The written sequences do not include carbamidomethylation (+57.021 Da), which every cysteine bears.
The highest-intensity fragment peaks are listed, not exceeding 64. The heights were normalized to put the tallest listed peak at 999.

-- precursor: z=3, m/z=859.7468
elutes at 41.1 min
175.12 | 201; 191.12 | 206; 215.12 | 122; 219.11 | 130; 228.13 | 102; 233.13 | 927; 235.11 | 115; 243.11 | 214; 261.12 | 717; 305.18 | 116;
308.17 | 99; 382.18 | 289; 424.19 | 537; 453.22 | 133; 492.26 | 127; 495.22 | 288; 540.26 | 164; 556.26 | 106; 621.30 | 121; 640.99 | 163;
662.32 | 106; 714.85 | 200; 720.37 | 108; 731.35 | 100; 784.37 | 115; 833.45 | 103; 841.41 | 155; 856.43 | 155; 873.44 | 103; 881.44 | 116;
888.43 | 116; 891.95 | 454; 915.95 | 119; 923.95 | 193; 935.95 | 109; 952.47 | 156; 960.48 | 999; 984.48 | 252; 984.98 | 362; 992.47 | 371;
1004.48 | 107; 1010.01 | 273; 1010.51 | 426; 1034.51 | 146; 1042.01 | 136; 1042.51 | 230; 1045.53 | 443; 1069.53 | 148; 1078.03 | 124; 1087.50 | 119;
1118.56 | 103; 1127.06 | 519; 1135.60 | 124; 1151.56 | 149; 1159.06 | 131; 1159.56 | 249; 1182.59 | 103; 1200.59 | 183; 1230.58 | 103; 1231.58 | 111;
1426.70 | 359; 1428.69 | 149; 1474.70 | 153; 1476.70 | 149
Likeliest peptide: [+42.0106]-AFYAVHAERP[+15.9949]FYGELVEFMSR (long shot)
Observed mass: 2576.219 Da
Labelled peaks: 175.12 y(1), 233.13 a(2), 243.11 b(2)-H2O, 261.12 b(2), 308.17 internal AVH, 382.18 internal FYA, 424.19 b(3), 495.22 b(4), 540.26 y(4), 731.35 b(6), 784.37 b(13)²⁺, 888.43 y(14)²⁺, 923.95 y(15)²⁺, 992.47 y(16)²⁺, 1010.51 y(8), 1042.01 y(17)²⁺, 1042.51 y(17)²⁺ M+1, 1069.53 b(9)-H2O, 1159.06 y(19)²⁺, 1159.56 y(19)²⁺ M+1, 1200.59 b(10), 1230.58 y(10), 1231.58 y(10) M+1

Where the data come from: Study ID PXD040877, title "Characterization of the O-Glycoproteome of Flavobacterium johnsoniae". Species: Flavobacterium johnsoniae UW101. The peptides come from proteins digested with trypsin. These spectra were measured on Orbitrap Fusion Lumos.